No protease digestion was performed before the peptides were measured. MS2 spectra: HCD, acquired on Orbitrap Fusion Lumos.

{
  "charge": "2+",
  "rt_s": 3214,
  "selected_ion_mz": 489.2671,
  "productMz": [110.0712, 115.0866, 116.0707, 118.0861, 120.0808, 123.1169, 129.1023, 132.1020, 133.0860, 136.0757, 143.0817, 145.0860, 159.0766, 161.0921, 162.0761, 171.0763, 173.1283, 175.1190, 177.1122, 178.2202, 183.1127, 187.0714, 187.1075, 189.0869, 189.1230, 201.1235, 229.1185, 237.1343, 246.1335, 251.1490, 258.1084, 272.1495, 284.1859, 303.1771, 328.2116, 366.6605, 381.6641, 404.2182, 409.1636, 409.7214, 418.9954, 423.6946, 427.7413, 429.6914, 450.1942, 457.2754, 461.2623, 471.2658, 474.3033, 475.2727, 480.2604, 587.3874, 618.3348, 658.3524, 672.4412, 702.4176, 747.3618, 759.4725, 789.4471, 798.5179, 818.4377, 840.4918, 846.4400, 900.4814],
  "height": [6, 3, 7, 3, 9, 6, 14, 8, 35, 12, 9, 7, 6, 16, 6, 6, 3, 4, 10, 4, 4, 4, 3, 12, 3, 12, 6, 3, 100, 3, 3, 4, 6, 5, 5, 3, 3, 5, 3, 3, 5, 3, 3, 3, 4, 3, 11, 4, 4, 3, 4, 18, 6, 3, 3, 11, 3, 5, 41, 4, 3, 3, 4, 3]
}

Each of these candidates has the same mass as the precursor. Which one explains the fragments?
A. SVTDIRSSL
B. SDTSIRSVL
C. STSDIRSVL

Answer: C
b and y ions matched in the spectrum: 3 for A, 5 for B and 7 for C.

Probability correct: 99%
Ions assigned: y1 132.1020; a2 161.0921; b2-H2O 171.0763; b2 189.0869; b3-H2O 258.1084; y4-NH3 457.2754; y4 474.3033; precursor-H2O++ 480.2604; y5 587.3874; y6 702.4176; b7 747.3618; y7 789.4471